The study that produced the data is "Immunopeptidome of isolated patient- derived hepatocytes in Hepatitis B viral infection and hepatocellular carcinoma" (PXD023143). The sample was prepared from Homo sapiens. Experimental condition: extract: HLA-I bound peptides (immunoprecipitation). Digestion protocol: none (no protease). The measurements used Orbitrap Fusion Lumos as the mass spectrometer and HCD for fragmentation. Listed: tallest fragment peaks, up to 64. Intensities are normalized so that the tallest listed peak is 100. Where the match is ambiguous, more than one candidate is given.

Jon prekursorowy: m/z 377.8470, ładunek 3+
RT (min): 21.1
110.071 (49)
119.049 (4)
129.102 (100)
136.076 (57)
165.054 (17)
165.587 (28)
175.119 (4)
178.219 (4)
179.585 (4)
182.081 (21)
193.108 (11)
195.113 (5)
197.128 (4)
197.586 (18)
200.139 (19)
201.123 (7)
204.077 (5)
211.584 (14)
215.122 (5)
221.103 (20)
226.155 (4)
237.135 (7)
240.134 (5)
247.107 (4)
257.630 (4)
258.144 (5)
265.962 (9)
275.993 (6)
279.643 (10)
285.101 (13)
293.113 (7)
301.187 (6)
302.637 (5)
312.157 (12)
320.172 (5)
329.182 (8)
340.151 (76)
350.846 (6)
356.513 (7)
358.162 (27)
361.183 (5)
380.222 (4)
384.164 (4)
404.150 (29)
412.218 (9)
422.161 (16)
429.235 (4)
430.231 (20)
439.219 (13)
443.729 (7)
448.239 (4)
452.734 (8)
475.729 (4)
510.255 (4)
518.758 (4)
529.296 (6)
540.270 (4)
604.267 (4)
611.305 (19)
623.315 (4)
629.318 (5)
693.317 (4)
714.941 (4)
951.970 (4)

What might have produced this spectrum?
HM[+15.9949]HVTAKEY 99%

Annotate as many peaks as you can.
- imm(H), 110.071
- imm(Y), 136.076
- y1, 182.081
- b3++, 211.584
- b2-CH4SO, 221.103
- b2, 285.101
- y2-H2O, 293.113
- int(TAK), 301.187
- b5-H2O++, 302.637
- int(AKE), 329.182
- parent-CH4SO+++, 356.513
- b3-CH4SO, 358.162
- b3-H2O, 404.150
- b3, 422.161
- int(TAKE), 430.231
- y3, 439.219
- b8++, 475.729
- y4, 510.255
- b5-H2O, 604.267
- y5, 611.305
- b6-CH4SO, 629.318
- b6, 693.317

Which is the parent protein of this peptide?
Translation initiation factor eIF2B subunit epsilon (EIF2B5, Q13144), residues 288 to 296.

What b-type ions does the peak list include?
b2, b3, b6 and b8.

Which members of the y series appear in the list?
y1, y3, y4 and y5.

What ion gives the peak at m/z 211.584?
mz=211.584; ion=b3++; description=the first 3 residues (HMH), charge 2+